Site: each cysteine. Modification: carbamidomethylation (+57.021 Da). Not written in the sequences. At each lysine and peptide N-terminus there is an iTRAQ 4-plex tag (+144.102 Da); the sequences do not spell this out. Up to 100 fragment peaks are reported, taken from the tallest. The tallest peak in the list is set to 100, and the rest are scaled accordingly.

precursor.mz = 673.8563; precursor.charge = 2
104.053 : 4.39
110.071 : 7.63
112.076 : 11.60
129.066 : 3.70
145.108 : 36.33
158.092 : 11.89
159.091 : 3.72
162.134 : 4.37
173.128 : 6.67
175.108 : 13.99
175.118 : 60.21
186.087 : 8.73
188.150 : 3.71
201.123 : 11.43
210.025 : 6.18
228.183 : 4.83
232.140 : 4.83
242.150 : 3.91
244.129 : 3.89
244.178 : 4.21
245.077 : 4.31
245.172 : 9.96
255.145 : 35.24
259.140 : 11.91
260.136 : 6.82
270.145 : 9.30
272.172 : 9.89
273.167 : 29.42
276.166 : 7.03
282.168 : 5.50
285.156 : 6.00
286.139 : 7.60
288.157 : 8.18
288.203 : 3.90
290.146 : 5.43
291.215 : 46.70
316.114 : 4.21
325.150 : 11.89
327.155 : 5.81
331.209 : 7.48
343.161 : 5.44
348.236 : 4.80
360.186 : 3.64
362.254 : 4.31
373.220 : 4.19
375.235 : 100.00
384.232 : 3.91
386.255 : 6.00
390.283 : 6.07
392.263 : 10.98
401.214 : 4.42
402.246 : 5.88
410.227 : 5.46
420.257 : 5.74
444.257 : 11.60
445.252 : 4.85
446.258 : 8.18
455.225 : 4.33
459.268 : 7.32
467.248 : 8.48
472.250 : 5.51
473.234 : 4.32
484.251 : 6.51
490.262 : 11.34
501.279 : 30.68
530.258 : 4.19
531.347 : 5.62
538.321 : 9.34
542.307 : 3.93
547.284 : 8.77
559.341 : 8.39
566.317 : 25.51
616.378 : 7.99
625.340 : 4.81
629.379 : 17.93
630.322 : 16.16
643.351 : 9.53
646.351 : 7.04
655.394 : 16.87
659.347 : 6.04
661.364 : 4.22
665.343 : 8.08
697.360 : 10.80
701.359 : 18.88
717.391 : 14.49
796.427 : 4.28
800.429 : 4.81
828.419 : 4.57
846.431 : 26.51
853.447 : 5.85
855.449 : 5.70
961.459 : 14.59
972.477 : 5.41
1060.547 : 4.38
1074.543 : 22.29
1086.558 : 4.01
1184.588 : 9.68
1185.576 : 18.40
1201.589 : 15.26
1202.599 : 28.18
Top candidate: QLDEAVGN(+0.98)VTR
Confidence: 99%
Alternative assignments: none
Formula: C53[13C]3H95N16[15N]O21
Matched intensity: 47%
Protein match: A-kinase anchor protein 3 (Akap3, O88987)
Position in protein: 843-853
Neutral mass: 1345.698 Da
Residues whose order the peaks leave open: none
Ions assigned:
* 145.108 = cleaved tag
* 158.092 = y(1)-NH3
* 173.128 = internal VT-CO
* 175.118 = y(1)
* 201.123 = internal VT
* 245.077 = internal DE
* 245.172 = a(1)
* 259.140 = y(2)-NH3
* 273.167 = b(1)
* 276.166 = y(2)
* 316.114 = internal DEA
* 343.161 = internal AVGN(+0.98)
* 375.235 = y(3)
* 386.255 = b(2)
* 472.250 = y(4)-H2O
* 473.234 = y(4)-NH3
* 484.251 = b(3)-NH3
* 490.262 = y(4)
* 501.279 = b(3)
* 530.258 = y(5)-NH3
* 547.284 = y(5)
* 630.322 = b(4)
* 646.351 = y(6)
* 665.343 = precursor-NH3(2+)
* 701.359 = b(5)
* 717.391 = y(7)
* 800.429 = b(6)
* 828.419 = y(8)-H2O
* 846.431 = y(8)
* 961.459 = y(9)
* 972.477 = b(8)
* 1074.543 = y(10)

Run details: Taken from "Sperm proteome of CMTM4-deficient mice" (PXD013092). The sample was sourced from Mus musculus. Experimental condition: material: sperm; itraq mix: Cmtm4 knockout and wild type. The protein sample was treated with trypsin for digestion. Data acquired on Q Exactive.